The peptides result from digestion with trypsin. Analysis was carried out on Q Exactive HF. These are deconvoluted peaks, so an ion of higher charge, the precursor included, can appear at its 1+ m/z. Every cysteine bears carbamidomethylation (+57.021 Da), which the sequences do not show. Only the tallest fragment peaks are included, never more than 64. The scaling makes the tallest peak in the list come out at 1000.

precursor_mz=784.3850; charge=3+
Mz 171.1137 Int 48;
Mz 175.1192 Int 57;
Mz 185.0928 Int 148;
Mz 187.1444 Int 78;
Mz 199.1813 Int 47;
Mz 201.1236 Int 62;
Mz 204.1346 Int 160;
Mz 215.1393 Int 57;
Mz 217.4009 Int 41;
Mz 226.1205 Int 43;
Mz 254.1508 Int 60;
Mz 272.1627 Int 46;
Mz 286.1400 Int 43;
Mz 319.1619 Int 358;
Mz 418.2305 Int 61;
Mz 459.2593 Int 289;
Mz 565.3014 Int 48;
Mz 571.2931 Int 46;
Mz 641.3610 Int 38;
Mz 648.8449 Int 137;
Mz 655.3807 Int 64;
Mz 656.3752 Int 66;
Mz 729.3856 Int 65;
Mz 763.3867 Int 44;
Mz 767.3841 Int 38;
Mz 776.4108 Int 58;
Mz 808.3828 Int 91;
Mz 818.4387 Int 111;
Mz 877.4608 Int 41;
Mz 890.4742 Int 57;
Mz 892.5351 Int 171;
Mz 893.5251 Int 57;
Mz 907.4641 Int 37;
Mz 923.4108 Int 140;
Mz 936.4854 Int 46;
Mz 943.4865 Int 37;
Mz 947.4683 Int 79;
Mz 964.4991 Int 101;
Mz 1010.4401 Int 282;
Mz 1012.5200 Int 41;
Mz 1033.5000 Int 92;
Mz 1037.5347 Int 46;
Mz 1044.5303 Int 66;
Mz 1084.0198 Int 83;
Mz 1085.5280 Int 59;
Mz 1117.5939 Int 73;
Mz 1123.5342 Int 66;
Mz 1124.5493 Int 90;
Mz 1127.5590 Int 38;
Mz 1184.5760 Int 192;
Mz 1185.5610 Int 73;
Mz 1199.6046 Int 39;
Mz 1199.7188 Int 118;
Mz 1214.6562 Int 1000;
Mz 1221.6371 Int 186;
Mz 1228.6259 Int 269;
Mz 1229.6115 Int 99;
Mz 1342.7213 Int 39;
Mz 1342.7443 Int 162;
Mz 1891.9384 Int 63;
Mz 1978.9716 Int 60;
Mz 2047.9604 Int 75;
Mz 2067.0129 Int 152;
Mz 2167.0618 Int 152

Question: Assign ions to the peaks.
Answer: y2 204.13, y3 319.16, y4 418.23, y5 565.30, y7 808.38, y8 923.41, y9 1010.44, y10 1123.53, y17 1891.94, y18 1978.97, y19++ 1033.50, y20 2167.06, y20++ 1084.02, b2 185.09, b3 286.14, b7 729.39, b12 1228.63, y19-H2O 2047.96, b15-H2O++ 763.39

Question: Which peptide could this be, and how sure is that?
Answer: SPTSSLRPSVTDLSDDQFVN(deam)GK
Confidence in the match: near certain, 99%
Competing matches: none close

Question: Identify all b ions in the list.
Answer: b2, b3, b7 and b12.

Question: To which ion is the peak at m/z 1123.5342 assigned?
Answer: At m/z 1123.5342 the ion is y10, which denotes the last 10 residues (LSDDQFVNGK), charge 1+.